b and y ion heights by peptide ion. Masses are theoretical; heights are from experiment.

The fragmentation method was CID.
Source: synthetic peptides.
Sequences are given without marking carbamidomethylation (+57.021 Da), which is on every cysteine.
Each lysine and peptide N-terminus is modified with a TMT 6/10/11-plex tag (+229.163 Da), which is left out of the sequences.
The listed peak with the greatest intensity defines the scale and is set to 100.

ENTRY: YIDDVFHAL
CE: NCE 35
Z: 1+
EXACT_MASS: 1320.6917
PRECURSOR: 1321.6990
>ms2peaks
393.234(1.0) b1
506.318(3.0) b2
586.335(1.0) y5
621.345(22.0) b3
701.362(4.0) y6
736.371(62.0) b4
816.389(3.0) y7
835.440(42.0) b5
929.473(3.0) y8
982.508(66.0) b6
1119.567(81.0) b7
1190.604(100.0) b8

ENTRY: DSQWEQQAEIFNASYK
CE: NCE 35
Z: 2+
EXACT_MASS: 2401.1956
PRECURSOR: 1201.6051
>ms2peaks
345.197(8.0) b1
376.276(38.0) y1
432.229(9.0) b2
539.339(22.0) y2
560.288(34.0) b3
626.371(53.0) y3
697.408(33.0) y4
700.375(6.0) y10++
746.367(30.0) b4
764.404(38.0) y11++
811.451(50.0) y5
875.410(75.0) b5
958.520(100.0) y6
985.994(3.0) y14++
1003.468(55.0) b6
1071.604(71.0) y7
1131.527(71.0) b7
1202.564(12.0) b8
1271.683(57.0) y9
1331.607(79.0) b9
1399.742(28.0) y10
1444.691(69.0) b10
1527.800(38.0) y11
1591.759(27.0) b11
1656.843(20.0) y12
1705.802(16.0) b12
1776.839(19.0) b13
1842.922(18.0) y13
1863.871(9.0) b14
1970.981(1.0) y14

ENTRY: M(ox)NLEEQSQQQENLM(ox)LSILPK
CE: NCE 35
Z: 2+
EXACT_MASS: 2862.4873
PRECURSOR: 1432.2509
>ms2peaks
473.328(100.0) y2
586.413(50.0) y3
699.497(10.0) y4
733.375(10.0) b4
786.529(35.0) y5
862.418(15.0) b5
899.613(20.0) y6
990.476(15.0) b6
1046.648(10.0) y7
1077.508(5.0) b7
1159.732(10.0) y8
1205.567(15.0) b8
1273.775(15.0) y9
1333.625(20.0) b9
1402.818(20.0) y10
1461.684(5.0) b10
1530.876(10.0) y11
1590.727(20.0) b11
1658.935(5.0) y12
1704.770(10.0) b12
1817.854(20.0) b13
1874.026(10.0) y14
1964.889(5.0) b14

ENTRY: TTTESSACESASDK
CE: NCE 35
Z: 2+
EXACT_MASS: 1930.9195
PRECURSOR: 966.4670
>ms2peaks
331.218(12.0) b1
376.276(100.0) y1
432.266(11.0) b2
491.303(12.0) y2
533.313(14.0) b3
578.335(26.0) y3
635.793(3.0) y10++
649.372(17.0) y4
662.356(54.0) b4
736.404(55.0) y5
749.388(26.0) b5
750.838(6.0) y12++
836.420(26.0) b6
865.446(18.0) y6
907.457(27.0) b7
1025.477(37.0) y7
1067.488(19.0) b8
1096.514(29.0) y8
1183.546(30.0) y9
1196.530(42.0) b9
1270.578(60.0) y10
1283.562(16.0) b10
1354.599(16.0) b11
1399.621(15.0) y11
1441.631(8.0) b12
1500.669(16.0) y12
1556.658(97.0) b13
1601.716(16.0) y13

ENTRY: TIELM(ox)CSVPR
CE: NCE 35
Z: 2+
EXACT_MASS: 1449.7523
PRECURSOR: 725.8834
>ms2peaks
272.172(20.0) y2
331.218(30.0) b1
439.715(10.0) y7++
444.302(30.0) b2
458.272(10.0) y4
573.345(100.0) b3
618.303(30.0) y5
686.429(100.0) b4
765.338(80.0) y6
833.464(10.0) b5
878.422(40.0) y7
1007.465(30.0) y8
1120.549(30.0) y9
1179.595(30.0) b8
1276.648(10.0) b9

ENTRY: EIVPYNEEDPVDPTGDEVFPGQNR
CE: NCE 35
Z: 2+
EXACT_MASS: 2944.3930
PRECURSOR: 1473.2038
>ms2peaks
472.297(5.0) b2
474.242(1.0) y4
571.365(23.0) b3
718.363(3.0) y6
817.432(2.0) y7
831.481(2.0) b5
945.524(3.0) b6
946.474(15.0) y8
1061.501(3.0) y9
1074.567(3.0) b7
1118.522(2.0) y10
1203.609(3.0) b8
1316.623(53.0) y12
1318.636(100.0) b9
1415.689(1.0) b10
1431.650(4.0) y13
1514.758(1.0) b11
1627.771(13.0) y15
1629.785(59.0) b12

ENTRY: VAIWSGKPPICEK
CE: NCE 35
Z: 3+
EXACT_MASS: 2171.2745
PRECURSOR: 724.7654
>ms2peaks
329.239(11.0) b1
376.276(14.0) y1
400.276(21.0) b2
438.247(2.0) y5++
486.773(34.0) y6++
505.318(5.0) y2
513.360(21.0) b3
600.879(100.0) b7++
649.405(3.0) b8++
665.349(22.0) y3
693.913(13.0) y8++
697.932(4.0) b9++
699.439(9.0) b4
737.429(21.0) y9++
754.474(11.0) b10++
778.433(3.0) y4
786.471(8.0) b5
830.468(47.0) y10++
834.489(5.0) b11++
843.493(4.0) b6
875.486(12.0) y5
887.010(24.0) y11++
899.010(13.0) b12++
922.529(52.0) y12++
972.539(97.0) y6
1200.750(12.0) b7
1473.850(1.0) y9

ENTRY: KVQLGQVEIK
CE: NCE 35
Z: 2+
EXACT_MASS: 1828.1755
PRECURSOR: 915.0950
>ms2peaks
376.276(96.6) y1
489.360(84.8) y2
492.834(1.7) b5++
556.863(25.4) b6++
572.350(5.1) y8++
587.428(100.0) b1
606.397(6.8) b7++
618.402(47.5) y3
621.885(5.1) y9++
670.919(79.6) b8++
686.497(62.7) b2
717.471(40.7) y4
727.461(28.8) b9++
814.555(81.3) b3
845.529(16.9) y5
902.551(44.1) y6
927.639(32.2) b4
984.661(16.9) b5
1015.635(35.6) y7
1112.719(42.4) b6
1143.693(49.1) y8
1211.788(54.2) b7
1242.762(78.0) y9
1340.830(91.5) b8
1453.914(94.9) b9

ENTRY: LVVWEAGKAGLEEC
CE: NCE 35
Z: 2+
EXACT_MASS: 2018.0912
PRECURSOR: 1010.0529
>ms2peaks
343.254(18.0) b1
442.323(25.0) b2
541.391(39.0) b3
546.781(2.0) y8++
582.300(2.0) y9++
607.239(3.0) y5
671.418(23.0) b8++
678.276(3.0) y6
706.937(29.0) b9++
727.470(18.0) b4
735.448(22.0) b10++
739.861(2.0) y11++
789.395(2.0) y12++
791.990(30.0) b11++
838.929(5.0) y13++
856.513(100.0) b5
921.032(92.0) b13++
927.550(25.0) b6
984.572(9.0) b7
1035.534(7.0) y7
1092.556(30.0) y8
1163.593(32.0) y9
1292.635(17.0) y10
1341.829(10.0) b8
1412.867(7.0) b9
1469.888(3.0) b10
1478.715(26.0) y11
1577.783(22.0) y12
1582.972(4.0) b11
1676.852(13.0) y13

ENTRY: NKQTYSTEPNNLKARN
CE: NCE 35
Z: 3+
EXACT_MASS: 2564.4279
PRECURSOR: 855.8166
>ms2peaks
289.162(1.0) y2
344.213(1.0) b1
359.232(4.0) y4++
360.199(3.0) y3
415.774(4.0) y5++
465.792(7.0) b4++
472.796(8.0) y6++
547.324(11.0) b5++
578.343(44.0) y8++
590.840(10.0) b6++
641.364(14.0) b7++
642.865(7.0) y9++
693.389(7.0) y10++
701.471(4.0) b2
705.885(53.0) b8++
717.457(4.0) y4
736.905(7.0) y11++
754.411(7.0) b9++
811.433(8.0) b10++
818.436(100.0) y12++
829.530(13.0) b3
830.541(9.0) y5
868.960(4.0) y13++
924.996(6.0) b12++
930.577(2.0) b4
932.989(2.0) y14++
944.584(6.0) y6
1058.627(1.0) y7
1093.641(4.0) b5
1103.625(4.0) b13++
1111.618(3.0) y15++
1139.144(14.0) b14++
1155.680(13.0) y8
1180.673(4.0) b6
1281.720(4.0) b7
1284.722(1.0) y9
1410.763(20.0) b8